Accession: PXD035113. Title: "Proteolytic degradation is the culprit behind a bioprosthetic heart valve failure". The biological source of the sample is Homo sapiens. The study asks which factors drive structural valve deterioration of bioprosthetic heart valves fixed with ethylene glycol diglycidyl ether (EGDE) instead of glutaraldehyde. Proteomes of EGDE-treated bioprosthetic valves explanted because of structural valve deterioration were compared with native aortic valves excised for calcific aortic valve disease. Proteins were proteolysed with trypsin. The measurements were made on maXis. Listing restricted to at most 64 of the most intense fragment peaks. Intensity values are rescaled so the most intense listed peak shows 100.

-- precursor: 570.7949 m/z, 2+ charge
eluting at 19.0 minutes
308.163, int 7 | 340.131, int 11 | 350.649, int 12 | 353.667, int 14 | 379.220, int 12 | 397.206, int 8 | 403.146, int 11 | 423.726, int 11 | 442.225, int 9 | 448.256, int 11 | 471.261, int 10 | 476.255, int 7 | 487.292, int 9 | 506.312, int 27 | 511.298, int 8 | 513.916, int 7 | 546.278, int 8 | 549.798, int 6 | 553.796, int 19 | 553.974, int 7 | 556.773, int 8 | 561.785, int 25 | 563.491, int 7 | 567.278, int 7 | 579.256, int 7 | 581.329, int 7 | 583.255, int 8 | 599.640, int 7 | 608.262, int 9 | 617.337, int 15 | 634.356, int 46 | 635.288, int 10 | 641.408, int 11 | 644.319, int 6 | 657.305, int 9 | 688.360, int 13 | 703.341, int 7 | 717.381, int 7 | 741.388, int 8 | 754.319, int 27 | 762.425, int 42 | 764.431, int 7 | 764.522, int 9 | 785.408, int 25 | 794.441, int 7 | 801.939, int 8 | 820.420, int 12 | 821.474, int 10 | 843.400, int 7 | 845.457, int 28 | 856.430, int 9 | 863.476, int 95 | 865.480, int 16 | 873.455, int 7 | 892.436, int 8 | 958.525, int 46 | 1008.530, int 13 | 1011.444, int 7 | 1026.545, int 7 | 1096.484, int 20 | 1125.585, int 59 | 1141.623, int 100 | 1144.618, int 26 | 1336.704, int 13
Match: [+57.0215]-GYTQQLAFR
Conf.: likely
Observed mass: 1139.575 Da
Peak identities:
| m/z | ion |
|---|---|
| 423.726 | y7-NH3++ |
| 471.261 | TQQL internal |
| 506.312 | y4 |
| 561.785 | precursor-H2O++ |
| 617.337 | y5-NH3 |
| 634.356 | y5 |
| 635.288 | b5 |
| 762.425 | y6 |
| 845.457 | y7-H2O |
| 863.476 | y7 |
| 1008.530 | y8-H2O |
| 1026.545 | y8 |